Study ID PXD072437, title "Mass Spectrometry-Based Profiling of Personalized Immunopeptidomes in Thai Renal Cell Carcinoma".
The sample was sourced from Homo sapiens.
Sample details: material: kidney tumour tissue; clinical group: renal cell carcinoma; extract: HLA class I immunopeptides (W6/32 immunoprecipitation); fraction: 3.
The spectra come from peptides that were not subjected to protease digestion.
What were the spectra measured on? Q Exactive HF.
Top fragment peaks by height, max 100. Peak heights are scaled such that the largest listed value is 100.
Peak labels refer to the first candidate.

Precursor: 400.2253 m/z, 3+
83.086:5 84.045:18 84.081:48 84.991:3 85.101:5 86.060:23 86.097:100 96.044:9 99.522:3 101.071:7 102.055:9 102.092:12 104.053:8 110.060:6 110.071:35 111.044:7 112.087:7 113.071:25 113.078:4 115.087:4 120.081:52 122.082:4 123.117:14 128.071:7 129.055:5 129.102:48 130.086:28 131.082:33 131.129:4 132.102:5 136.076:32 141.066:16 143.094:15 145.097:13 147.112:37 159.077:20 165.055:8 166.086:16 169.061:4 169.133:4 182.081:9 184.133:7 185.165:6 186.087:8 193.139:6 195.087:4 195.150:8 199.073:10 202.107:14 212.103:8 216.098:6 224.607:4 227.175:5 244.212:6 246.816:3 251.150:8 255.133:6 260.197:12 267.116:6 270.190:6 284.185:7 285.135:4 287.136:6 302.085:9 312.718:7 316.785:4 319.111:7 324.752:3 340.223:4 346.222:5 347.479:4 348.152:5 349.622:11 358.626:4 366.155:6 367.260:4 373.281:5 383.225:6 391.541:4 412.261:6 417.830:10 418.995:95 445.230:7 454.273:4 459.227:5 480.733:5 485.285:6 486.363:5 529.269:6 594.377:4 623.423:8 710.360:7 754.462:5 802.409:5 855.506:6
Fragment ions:
147.112: y1 +K
260.197: y2 +I
373.281: y3 +L
486.363: y4 +L
623.423: y5 +H
754.462: y6 +M
855.506: y7 +T
485.285: y8 2+ +N
159.077: b2 +GT
129.102: y1-H2O
130.086: y1-NH3
141.066: b2-H2O
212.103: b3-H2O
348.152: b7-H2O 2+
131.082: a2
287.136: internal-TAN
84.081: Imm-K-NH3
86.097: Imm-L/I
104.053: Imm-M
110.071: Imm-H
Candidates:
  GTANTMHLLIK, probability 99%
Modified residues: none; Molecular formula: C52H91N15O15S; Error: +0.1 ppm; Intensity explained: 39%; Residues the ladder does not order: G1-T2